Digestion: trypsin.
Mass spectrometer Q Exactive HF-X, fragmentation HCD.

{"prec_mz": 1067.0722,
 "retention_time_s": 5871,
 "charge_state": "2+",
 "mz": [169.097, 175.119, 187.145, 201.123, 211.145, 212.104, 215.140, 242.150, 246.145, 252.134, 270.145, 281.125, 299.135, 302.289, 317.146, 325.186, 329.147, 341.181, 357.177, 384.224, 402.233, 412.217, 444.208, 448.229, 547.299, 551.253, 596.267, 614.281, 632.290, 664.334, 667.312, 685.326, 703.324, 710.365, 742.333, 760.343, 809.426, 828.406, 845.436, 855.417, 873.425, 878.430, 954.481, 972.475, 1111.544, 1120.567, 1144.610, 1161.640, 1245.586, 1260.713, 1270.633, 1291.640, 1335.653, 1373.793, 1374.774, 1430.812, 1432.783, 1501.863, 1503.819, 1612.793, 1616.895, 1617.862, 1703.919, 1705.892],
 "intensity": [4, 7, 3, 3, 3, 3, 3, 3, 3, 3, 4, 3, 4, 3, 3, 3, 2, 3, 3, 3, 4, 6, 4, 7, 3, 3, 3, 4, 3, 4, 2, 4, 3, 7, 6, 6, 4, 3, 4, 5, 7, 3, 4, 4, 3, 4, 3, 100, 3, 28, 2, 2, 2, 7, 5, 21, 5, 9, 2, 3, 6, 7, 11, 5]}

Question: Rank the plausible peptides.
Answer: AASSLSDAGLVPAALVYVSWR
Confidence in the match: high

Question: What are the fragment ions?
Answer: internal PA at 169.097 | y1 at 175.119 | internal SL at 201.123 | b3-H2O at 212.104 | internal AGL at 242.150 | b4-H2O at 299.135 | b4 at 317.146 | internal DAGL at 357.177 | b5-H2O at 412.217 | y3 at 448.229 | y4 at 547.299 | b7-H2O at 614.281 | b7 at 632.290 | b8-H2O at 685.326 | b8 at 703.324 | y5 at 710.365 | b9-H2O at 742.333 | b9 at 760.343 | y6 at 809.426 | a10 at 845.436 | b10-H2O at 855.417 | b10 at 873.425 | b11-H2O at 954.481 | y10-NH3 at 1144.610 | y10 at 1161.640 | y11 at 1260.713 | y12 at 1373.793 | y13 at 1430.812 | y14 at 1501.863 | y15 at 1616.895 | y16 at 1703.919